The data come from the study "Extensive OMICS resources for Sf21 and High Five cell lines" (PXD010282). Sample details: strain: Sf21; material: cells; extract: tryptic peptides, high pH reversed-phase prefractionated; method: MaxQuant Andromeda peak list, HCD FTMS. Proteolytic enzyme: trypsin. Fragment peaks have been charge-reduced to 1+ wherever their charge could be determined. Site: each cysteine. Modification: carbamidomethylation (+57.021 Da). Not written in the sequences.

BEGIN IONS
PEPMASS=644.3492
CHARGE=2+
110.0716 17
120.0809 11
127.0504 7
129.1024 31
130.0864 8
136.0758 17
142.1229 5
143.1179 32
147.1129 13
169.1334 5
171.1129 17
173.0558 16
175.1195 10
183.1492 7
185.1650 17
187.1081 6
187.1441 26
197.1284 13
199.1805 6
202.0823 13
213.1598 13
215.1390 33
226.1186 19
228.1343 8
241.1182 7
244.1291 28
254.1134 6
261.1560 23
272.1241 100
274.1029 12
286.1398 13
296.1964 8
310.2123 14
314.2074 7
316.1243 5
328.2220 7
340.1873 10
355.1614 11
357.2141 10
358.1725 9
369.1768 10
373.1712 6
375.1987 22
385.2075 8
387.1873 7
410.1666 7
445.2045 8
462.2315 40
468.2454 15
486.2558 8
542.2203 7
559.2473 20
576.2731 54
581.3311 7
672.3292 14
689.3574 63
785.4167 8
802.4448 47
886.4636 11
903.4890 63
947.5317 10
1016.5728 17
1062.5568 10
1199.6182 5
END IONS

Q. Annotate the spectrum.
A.
- y1 +K, 147.1129
- y2 +N, 261.1560
- y3 +N, 375.1987
- y4 +S, 462.2315
- y5 +N, 576.2731
- y6 +L, 689.3574
- y7 +L, 802.4448
- y8 +T, 903.4890
- y9 +L, 1016.5728
- b2 +GD, 173.0558
- b3 +V, 272.1241
- b4 +L, 385.2075
- b5 +T, 486.2558
- y1-H2O, 129.1024
- y1-NH3, 130.0864
- y3-NH3, 358.1725
- y4-NH3, 445.2045
- y5-NH3, 559.2473
- y6-NH3, 672.3292
- y7-NH3, 785.4167
- y8-NH3, 886.4636
- b3-H2O, 254.1134
- b5-H2O, 468.2454
- b6-H2O, 581.3311
- a3, 244.1291
- a4, 357.2141
- VL-CO internal, 185.1650
- LT-CO internal, 187.1441
- LT-H2O internal, 197.1284
- NS internal, 202.0823
- VL internal, 213.1598
- LT internal, 215.1390
- LN internal, 228.1343
- VLT-H2O internal, 296.1964
- LTL-H2O internal, 310.2123
- VLT internal, 314.2074
- NSN internal, 316.1243
- LTL internal, 328.2220

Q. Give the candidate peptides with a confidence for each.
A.
* GDVLTLLNSNNK (99%)